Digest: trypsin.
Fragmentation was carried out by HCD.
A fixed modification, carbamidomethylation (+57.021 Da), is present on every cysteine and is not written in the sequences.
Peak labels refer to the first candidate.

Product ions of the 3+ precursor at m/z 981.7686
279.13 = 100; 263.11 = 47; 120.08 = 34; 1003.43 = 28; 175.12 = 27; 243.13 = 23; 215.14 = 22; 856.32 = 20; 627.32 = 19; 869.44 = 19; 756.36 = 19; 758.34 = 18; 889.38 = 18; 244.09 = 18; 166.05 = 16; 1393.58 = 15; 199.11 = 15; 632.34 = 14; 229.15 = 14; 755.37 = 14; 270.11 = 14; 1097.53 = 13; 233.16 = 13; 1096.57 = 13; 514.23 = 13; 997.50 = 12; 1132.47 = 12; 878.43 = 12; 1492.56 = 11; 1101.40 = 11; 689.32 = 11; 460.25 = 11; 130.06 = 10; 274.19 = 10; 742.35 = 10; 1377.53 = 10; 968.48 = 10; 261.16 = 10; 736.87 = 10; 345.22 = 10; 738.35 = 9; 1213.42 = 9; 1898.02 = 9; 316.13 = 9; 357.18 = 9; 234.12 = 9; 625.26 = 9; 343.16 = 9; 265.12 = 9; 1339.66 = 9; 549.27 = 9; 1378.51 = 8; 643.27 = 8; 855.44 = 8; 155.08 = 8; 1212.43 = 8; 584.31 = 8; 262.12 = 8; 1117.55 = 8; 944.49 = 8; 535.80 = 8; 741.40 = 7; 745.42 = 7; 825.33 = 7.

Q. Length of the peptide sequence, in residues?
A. 25 amino acid residues.

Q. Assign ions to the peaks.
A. [(175.12, "y1"), (274.19, "y2"), (345.22, "y3"), (460.25, "y4"), (689.32, "y6"), (856.32, "y7"), (1101.40, "y9"), (243.13, "b2"), (643.27, "b6"), (756.36, "b7"), (869.44, "b8"), (997.50, "b9"), (1096.57, "b10"), (1339.66, "b12"), (279.13, "y5-H2O++"), (758.34, "y7-H3PO4"), (889.38, "y8-H3PO4"), (1003.43, "y9-H3PO4"), (1132.47, "y10-H3PO4"), (1212.43, "y10-H2O"), (1213.42, "y10-NH3"), (1393.58, "y12-H3PO4"), (625.26, "b6-H2O"), (738.35, "b7-H2O"), (215.14, "a2"), (155.08, "int PG"), (234.12, "int NF-CO"), (244.09, "int NE"), (262.12, "int NF"), (270.11, "int PGD"), (343.16, "int VNE"), (357.18, "int NEI"), (514.23, "int PGDML"), (627.32, "int PGDMLL"), (120.08, "Imm-F")]

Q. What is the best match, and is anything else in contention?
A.
* IEPGDMLLQVNEINFENMS(ph)NDDAVR [almost certain]

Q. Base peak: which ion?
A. That peak, m/z 279.13, is y5-H2O++: the last 5 residues (DDAVR), charge 2+ after loss of water.

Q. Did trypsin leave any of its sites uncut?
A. It has none.